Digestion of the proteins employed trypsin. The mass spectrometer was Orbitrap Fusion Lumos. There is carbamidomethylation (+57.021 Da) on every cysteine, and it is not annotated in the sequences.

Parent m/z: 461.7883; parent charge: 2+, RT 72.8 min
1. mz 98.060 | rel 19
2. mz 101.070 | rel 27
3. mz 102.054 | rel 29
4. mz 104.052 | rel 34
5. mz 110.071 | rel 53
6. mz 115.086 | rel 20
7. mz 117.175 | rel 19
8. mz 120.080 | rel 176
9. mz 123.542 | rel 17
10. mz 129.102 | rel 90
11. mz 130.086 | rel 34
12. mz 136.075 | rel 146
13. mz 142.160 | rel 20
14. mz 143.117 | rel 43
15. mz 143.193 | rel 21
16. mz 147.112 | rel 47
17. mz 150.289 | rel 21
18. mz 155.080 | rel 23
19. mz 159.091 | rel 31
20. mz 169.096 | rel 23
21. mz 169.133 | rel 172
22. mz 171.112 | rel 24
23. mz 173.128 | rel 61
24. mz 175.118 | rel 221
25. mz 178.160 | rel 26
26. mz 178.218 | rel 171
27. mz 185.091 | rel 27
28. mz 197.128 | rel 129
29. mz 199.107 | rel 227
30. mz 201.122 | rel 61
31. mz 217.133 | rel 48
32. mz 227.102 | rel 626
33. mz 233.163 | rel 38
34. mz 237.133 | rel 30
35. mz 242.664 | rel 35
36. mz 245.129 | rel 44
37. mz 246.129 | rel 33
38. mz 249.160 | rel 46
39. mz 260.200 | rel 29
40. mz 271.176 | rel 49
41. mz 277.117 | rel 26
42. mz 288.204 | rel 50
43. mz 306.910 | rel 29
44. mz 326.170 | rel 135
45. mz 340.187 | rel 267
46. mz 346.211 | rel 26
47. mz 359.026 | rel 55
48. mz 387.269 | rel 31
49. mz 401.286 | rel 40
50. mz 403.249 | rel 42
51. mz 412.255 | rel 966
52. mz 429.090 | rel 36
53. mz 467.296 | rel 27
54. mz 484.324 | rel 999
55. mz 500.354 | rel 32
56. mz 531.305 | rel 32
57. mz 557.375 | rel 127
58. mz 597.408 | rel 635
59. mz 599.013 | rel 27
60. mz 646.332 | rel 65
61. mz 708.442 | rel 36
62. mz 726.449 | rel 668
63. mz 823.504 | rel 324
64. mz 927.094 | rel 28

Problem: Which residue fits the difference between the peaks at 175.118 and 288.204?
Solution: Spacing 113.086 -> leucine or isoleucine (L/I), residue mass 113.084.

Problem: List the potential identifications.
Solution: VPELPVIR - 0.99

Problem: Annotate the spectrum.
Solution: 102.05 = imm E | 169.13 = a2 | 175.12 = y1 | 197.13 = b2 | 199.11 = int. PE-CO | 227.10 = int. PE | 242.66 = y4++ | 271.18 = y2-NH3 | 288.20 = y2 | 326.17 = b3 | 340.19 = int. PEL | 387.27 = y3 | 403.25 = y7-H2O++ | 412.26 = y7++ | 467.30 = y4-NH3 | 484.32 = y4 | 597.41 = y5 | 708.44 = y6-H2O | 726.45 = y6 | 823.50 = y7

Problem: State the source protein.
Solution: Lipid droplet-associated hydrolase (LDAH, Q9H6V9), residues 152 to 159.

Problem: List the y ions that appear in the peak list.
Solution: y1, y2, y3, y4, y5, y6 and y7.